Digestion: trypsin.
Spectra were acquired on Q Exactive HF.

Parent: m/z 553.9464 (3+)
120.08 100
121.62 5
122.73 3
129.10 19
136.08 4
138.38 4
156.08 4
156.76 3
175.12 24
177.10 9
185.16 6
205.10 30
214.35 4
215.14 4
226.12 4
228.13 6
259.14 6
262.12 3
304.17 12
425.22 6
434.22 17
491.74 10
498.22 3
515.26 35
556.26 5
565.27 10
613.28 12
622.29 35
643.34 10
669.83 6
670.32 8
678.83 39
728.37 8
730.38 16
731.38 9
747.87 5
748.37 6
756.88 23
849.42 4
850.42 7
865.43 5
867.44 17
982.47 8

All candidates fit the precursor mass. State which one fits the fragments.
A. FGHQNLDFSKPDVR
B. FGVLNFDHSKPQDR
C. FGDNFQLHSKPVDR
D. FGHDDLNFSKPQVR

B, i.e. FGVLNFDHSKPQDR. Matched b and y ions per candidate: 4 for A, 15 for B, 4 for C and 4 for D.

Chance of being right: 0.99
Fragment ions: y1 = 175.12 | y4 = 515.26 | y5 = 643.34 | y6 = 730.38 | y7 = 867.44 | y7++ = 434.22 | y8 = 982.47 | y8++ = 491.74 | y9++ = 565.27 | y10++ = 622.29 | y11++ = 678.83 | y12++ = 728.37 | y13++ = 756.88 | b2 = 205.10 | b3 = 304.17 | y4-NH3 = 498.22 | y7-NH3 = 850.42 | y7-H2O++ = 425.22 | y9-H2O++ = 556.26 | y10-H2O++ = 613.28 | y11-H2O++ = 669.83 | y11-NH3++ = 670.32 | y13-H2O++ = 747.87 | y13-NH3++ = 748.37 | a2 = 177.10 | internal PQ = 226.12 | internal LN = 228.13 | internal NF = 262.12 | imm. F = 120.08